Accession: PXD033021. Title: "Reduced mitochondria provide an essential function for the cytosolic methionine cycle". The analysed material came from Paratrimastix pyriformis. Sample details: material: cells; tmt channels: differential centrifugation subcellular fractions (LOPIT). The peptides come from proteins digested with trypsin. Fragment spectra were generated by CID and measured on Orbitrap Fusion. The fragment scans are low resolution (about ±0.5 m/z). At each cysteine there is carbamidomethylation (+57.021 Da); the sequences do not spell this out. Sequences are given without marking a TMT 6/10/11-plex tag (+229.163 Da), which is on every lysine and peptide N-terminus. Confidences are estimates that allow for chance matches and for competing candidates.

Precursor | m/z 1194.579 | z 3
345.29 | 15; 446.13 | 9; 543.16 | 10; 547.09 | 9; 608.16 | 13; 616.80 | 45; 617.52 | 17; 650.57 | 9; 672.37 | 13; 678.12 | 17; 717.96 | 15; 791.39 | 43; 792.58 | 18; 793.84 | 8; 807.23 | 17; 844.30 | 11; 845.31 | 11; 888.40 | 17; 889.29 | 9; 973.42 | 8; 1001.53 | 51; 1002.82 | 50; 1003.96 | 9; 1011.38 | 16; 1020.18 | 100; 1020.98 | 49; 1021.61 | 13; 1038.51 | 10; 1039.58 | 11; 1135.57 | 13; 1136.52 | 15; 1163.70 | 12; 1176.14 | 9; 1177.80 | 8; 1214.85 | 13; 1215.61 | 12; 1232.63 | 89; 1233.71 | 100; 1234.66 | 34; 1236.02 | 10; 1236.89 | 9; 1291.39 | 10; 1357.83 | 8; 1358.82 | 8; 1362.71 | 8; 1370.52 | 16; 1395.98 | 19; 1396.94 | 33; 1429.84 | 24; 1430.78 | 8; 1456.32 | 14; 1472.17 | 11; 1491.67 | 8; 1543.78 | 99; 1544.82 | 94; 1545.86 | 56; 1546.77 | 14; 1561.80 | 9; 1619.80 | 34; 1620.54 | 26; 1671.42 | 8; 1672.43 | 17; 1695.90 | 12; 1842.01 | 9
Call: TDTMLPLPTSAADPAECWYPPGHGDVLDGLR - 99%
PTMs: only the fixed ones; Formula: C155[13C]4H242N39[15N]O50S2; Theoretical neutral mass: 3580.7169 Da; Intensity explained: 53%; Bond coverage: 13 of 30; From protein: UTP--glucose-1-phosphate uridylyltransferase (PAPYR_4416, A0ABQ8UMH6); Position in protein: 164-194; Taxon: Paratrimastix pyriformis; Neutral mass: 3580.715 Da; Order not shown by the fragments: T1-D2, T3-L5, P8-A11, A12-D13, P14-Y19, G22-H23, G24-D25, V26-L27, G29-R31
Identified fragments: {"345.29": "y3", "446.13": "b2", "616.80": "y12 2+", "672.37": "y6", "791.39": "b5", "792.58": "b5 iso1", "844.30": "y8", "888.40": "b6", "889.29": "b6 iso1", "973.42": "a7", "1001.53": "b7", "1020.18": "y18 2+", "1038.51": "y10", "1135.57": "y11", "1232.63": "y12", "1233.71": "y23-H2O 2+", "1291.39": "y24 2+", "1357.83": "b11", "1358.82": "b11 iso1", "1395.98": "y26 2+", "1543.78": "b13", "1544.82": "b13 iso1", "1561.80": "b27 2+"}